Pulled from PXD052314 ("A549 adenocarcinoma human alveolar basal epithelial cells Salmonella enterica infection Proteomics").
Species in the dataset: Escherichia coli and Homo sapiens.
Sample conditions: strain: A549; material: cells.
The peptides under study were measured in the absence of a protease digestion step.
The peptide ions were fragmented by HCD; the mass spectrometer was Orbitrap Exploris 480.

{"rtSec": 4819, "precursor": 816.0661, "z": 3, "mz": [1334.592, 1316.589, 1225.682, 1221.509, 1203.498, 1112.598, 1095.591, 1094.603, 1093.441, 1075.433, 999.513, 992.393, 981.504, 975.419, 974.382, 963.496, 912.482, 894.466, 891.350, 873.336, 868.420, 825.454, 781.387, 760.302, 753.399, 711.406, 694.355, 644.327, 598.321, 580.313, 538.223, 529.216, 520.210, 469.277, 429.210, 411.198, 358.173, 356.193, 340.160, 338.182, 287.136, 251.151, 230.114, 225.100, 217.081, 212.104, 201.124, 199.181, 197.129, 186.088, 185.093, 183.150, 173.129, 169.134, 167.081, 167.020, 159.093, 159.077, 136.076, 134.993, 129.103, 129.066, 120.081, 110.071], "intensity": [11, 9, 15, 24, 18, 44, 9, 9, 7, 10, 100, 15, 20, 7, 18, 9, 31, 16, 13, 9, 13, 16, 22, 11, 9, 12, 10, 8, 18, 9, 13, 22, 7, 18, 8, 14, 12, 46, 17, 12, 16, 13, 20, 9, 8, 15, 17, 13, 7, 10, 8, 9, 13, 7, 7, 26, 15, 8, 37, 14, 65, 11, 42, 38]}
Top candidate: GAGTAADTDMTTQLISSNLELHSL (prob. 99%)
Elemental formula: C101H168N28O40S
Precursor mass error: +2.9 ppm
Share of listed intensity explained: 63%
Bonds covered: 17 of 23
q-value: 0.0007
Source protein: Proteasome subunit beta type-7 (PSMB7, Q99436)
Taxon: Homo sapiens
Precursor neutral mass: 2445.176 Da
Residues whose order the peaks leave open: G1-A2, D7-M10, H22-L24
Fragment annotation:
* 356.193 = y3
* 469.277 = y4
* 598.321 = y5
* 711.406 = y6
* 825.454 = y7
* 912.482 = y8
* 999.513 = y9
* 1112.598 = y10
* 1225.682 = y11
* 129.066 = b2
* 186.088 = b3
* 287.136 = b4
* 358.173 = b5
* 429.210 = b6
* 891.350 = b10
* 992.393 = b11
* 1093.441 = b12
* 1221.509 = b13
* 1334.592 = b14
* 201.124 = y2-H2O
* 338.182 = y3-H2O
* 580.313 = y5-H2O
* 894.466 = y8-H2O
* 981.504 = y9-H2O
* 340.160 = b5-H2O
* 411.198 = b6-H2O
* 873.336 = b10-H2O
* 974.382 = b11-H2O
* 1075.433 = b12-H2O
* 1203.498 = b13-H2O
* 1316.589 = b14-H2O
* 159.077 = int(GT)
* 212.104 = int(TQ-H2O)
* 217.081 = int(DT)
* 225.100 = int(HS)
* 230.114 = int(TQ)
* 251.151 = int(LH)
* 110.071 = imm(H)